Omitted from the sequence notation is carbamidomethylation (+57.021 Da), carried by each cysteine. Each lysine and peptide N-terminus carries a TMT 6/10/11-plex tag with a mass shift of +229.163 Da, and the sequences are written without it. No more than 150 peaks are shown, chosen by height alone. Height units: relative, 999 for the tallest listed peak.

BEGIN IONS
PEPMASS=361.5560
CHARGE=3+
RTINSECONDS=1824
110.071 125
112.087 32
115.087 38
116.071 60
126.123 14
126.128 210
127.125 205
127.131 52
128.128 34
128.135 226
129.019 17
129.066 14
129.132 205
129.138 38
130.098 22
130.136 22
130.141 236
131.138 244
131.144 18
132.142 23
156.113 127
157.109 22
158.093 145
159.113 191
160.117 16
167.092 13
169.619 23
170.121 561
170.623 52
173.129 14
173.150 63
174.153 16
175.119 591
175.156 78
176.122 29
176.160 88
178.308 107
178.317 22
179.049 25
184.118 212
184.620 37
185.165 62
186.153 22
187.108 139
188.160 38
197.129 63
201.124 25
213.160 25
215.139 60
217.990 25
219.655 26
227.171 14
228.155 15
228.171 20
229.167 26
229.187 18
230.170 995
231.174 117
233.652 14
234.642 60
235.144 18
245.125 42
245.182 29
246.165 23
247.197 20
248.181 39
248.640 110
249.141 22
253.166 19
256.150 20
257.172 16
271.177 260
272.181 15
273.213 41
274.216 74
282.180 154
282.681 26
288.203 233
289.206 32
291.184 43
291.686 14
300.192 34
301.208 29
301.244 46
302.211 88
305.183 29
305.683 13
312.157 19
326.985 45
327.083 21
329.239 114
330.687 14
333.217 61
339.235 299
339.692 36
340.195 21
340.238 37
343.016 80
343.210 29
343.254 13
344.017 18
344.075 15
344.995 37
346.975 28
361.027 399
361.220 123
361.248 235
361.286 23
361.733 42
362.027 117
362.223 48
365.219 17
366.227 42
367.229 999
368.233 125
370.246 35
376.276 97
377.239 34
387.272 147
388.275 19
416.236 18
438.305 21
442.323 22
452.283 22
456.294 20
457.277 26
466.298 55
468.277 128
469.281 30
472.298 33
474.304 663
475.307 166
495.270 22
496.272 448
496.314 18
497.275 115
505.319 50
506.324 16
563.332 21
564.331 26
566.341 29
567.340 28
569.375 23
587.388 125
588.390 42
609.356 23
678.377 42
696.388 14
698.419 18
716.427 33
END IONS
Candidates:
#1 HELSVLR (high, 99%)
Elemental formula: C45[13C]4H84N13[15N]O13
Error: +1.4 ppm
Backbone bonds with an ion: 6 of 6
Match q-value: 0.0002
Order not fixed by the main ion series: none
Peak identities: 110.071 = H immonium, 112.087 = R-NH3 immonium, 126.123 = tag reporter, 126.128 = tag reporter, 127.125 = tag reporter, 127.131 = tag reporter, 128.128 = tag reporter, 128.135 = tag reporter, 129.132 = tag reporter, 129.138 = tag reporter, 130.136 = tag reporter, 130.141 = tag reporter, 131.138 = tag reporter, 131.144 = tag reporter, 132.142 = tag reporter isotope, 157.109 = y_1-H2O, 158.093 = y_1-NH3, 159.113 = internal-SV-CO, 160.117 = internal-SV-CO isotope, 173.129 = internal-LS-CO, 175.119 = y_1, 176.122 = y_1 isotope, 184.118 = b_1^2+, 184.620 = b_1^2+ isotope, 185.165 = internal-VL-CO, 187.108 = internal-SV, 201.124 = internal-LS, 213.160 = internal-VL, 230.170 = whole tag, 231.174 = whole tag isotope, 248.640 = b_2^2+, 249.141 = b_2^2+ isotope, 271.177 = y_2-NH3, 272.181 = y_2-NH3 isotope, 282.180 = internal-LSV-H2O, 288.203 = y_2, 289.206 = y_2 isotope, 300.192 = internal-LSV, 305.183 = b_3^2+, 305.683 = b_3^2+ isotope, 339.235 = a_1, 339.692 = b_4-H2O^2+, 340.195 = b_4-H2O^2+ isotope, 340.238 = a_1 isotope, 367.229 = b_1, 368.233 = b_1 isotope, 370.246 = y_3-NH3, 387.272 = y_3, 388.275 = y_3 isotope, 456.294 = y_4-H2O, 457.277 = y_4-NH3, 468.277 = a_2, 469.281 = a_2 isotope, 474.304 = y_4, 475.307 = y_4 isotope, 496.272 = b_2, 497.275 = b_2 isotope, 569.375 = y_5-H2O, 587.388 = y_5, 588.390 = y_5 isotope, 609.356 = b_3, 678.377 = b_4-H2O, 696.388 = b_4, 698.419 = y_6-H2O, 716.427 = y_6

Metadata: Origin (species): Arabidopsis thaliana. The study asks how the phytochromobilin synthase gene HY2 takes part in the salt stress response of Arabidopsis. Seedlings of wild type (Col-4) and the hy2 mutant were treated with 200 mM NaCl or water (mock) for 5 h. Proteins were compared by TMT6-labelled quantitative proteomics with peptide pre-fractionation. Conditions of this sample: strain: Col-4; material: seedlings; genotype: wild type; medium: half-strength Murashige and Skoog, 1% sucrose, agar; fraction: 5. The protease used was trypsin. Measured on Orbitrap Fusion Lumos (HCD).